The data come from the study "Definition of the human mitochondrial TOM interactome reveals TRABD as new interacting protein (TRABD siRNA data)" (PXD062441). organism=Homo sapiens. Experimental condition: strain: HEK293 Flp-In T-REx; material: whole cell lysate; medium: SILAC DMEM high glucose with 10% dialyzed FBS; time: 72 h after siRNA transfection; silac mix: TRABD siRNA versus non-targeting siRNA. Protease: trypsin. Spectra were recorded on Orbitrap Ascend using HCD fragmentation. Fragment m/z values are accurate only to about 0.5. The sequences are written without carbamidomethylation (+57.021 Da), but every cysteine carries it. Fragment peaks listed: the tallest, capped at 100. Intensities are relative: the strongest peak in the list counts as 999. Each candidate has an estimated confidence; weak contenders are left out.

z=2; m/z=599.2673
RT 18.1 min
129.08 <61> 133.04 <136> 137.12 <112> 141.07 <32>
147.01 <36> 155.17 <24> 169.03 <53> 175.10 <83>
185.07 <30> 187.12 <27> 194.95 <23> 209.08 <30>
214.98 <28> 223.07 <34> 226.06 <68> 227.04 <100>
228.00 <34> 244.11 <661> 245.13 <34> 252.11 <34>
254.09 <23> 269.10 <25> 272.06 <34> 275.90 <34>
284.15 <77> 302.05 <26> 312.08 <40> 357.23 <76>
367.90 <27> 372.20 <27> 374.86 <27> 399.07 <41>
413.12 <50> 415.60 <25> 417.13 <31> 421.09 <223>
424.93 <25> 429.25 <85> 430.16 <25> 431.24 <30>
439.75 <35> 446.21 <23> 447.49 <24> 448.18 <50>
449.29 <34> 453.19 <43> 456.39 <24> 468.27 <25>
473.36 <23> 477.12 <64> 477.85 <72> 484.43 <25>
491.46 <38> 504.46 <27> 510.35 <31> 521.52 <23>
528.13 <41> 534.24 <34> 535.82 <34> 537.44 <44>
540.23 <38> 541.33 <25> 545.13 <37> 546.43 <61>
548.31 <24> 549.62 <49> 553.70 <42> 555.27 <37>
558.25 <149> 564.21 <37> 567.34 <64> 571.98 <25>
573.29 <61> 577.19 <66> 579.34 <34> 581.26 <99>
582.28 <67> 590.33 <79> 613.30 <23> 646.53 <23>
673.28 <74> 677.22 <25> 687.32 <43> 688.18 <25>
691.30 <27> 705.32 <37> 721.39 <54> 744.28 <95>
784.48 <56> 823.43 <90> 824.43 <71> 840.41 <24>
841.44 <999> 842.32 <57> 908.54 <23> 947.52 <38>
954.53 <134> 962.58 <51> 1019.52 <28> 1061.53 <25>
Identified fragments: y1-H2O = 137.12 | y1 = 155.17 | b2-H2O = 226.06 | b2-NH3 = 227.04 | b2 = 244.11 | y2 = 269.10 | b3 = 357.23 | y7++ = 421.09 | y3 = 429.25 | y3 13C = 430.16 | y4-H2O = 540.23 | y4 = 558.25 | y5 = 673.28 | y6 = 744.28 | y7-H2O = 823.43 | y7 = 841.44 | y7 13C = 842.32 | y8 = 954.53
Call: DQLPADECNK(+8)
Assignment confidence: 0.99
Competing matches: none in contention
Calculated monoisotopic mass: 1196.5223 Da
Share of listed intensity explained: 48%
Cleavages seen: 8 of 9
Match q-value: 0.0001
Source protein: Stress-70 protein, mitochondrial (HSPA9, P38646)